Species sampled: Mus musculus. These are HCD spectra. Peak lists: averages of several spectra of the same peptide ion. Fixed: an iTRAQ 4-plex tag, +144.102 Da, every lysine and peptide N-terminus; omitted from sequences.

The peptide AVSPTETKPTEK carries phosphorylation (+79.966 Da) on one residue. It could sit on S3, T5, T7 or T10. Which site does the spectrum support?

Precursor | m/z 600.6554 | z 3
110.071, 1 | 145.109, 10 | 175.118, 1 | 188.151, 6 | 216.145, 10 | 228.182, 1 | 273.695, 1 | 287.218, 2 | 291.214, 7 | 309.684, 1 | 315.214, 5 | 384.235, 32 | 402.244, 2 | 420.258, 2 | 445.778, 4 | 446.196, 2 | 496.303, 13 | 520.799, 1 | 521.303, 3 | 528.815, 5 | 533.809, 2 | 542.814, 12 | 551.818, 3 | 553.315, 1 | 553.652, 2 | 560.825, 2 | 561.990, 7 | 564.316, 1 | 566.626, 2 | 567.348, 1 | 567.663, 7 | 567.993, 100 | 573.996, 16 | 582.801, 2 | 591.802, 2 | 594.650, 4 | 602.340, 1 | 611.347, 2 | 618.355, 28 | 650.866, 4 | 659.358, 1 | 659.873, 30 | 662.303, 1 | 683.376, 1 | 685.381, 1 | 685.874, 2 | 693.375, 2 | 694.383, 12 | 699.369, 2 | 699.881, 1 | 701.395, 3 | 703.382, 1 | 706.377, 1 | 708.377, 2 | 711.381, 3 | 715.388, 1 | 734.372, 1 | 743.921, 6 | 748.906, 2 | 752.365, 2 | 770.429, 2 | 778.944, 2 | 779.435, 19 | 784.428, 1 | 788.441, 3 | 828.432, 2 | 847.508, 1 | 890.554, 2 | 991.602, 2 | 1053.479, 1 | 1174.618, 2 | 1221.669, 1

ion(s): y8++ at 611.347 and y9++ at 659.873 | fits: S3 | does not fit: T5. Putting the modification on S3 matches y6++ at 496.303, y7++ at 560.825 and y9++ at 659.873; putting it on T7 does not. Fits S3, not T10: y6++ at 496.303, y4 at 618.355 and y9++ at 659.873. The modification is assigned to S3: AVS(+79.97)PTETKPTEK.

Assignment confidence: secure
Ions assigned: 567.993 p-H3PO4+++ | 384.235 b3-H3PO4 | 659.873 y9++ | 618.355 y4 | 496.303 y6++ | 694.383 y10-H3PO4++ | 542.814 b8-H3PO4++ | 145.109 tag ion | 216.145 b1 | 291.214 y1 | 188.151 a1 | 743.921 y11-H3PO4++ | 315.214 b2 | 650.866 y9-H2O++ | 445.778 y5++ | 594.650 p-H2O+++ | 551.818 y7-H2O++ | 521.303 y3 | 711.381 b6-H3PO4 | 701.395 int PTETK | 420.258 y2 | 560.825 y7++ | 582.801 b8-H2O++ | 611.347 y8++ | 991.602 y6 | 402.244 y2-H2O | 287.218 a2 | 591.802 b8++ | 890.554 y5 | 706.377 b11-H3PO4++ | 734.372 y10-H2O++ | 602.340 y8-H2O++ | 309.684 y4++ | 662.303 b5-H2O